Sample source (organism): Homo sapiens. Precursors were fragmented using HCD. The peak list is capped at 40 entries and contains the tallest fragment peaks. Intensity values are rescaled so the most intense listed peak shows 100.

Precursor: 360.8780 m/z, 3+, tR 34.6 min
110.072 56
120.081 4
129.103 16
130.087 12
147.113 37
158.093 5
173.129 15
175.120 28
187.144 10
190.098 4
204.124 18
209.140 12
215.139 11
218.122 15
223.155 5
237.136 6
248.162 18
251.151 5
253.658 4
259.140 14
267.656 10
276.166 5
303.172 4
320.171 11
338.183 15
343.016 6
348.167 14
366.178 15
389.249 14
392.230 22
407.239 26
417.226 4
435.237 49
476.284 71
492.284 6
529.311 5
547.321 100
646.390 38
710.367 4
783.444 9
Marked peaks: 175.120: y1 +R, 276.166: y2 +T, 389.249: y3 +L, 476.284: y4 +S, 547.321: y5 +A, 646.390: y6 +V, 783.444: y7 +H, 392.230: y7(2+), 492.284: y9(2+) +SL, 435.237: b4, 218.122: b4(2+), 267.656: b5(2+) +V, 303.172: b6(2+) +A, 158.093: y1-NH3, 259.140: y2-NH3, 529.311: y5-H2O, 417.226: b4-H2O, 407.239: a4, 187.144: int LT-CO, 209.140: int HV-CO, 215.139: int LT, 223.155: int LH-CO, 237.136: int HV, 251.151: int LH, 320.171: int SLH-H2O, 338.183: int SLH, 110.072: immonium H
Putative peptide: PSLHVASLTR
Confidence: 0.99
Alternatives: none in contention
Chemical formula: C47H81N15O14
Calculated mass: 1079.6087 Da
Protein's organism: Homo sapiens
Observed mass: 1079.612 Da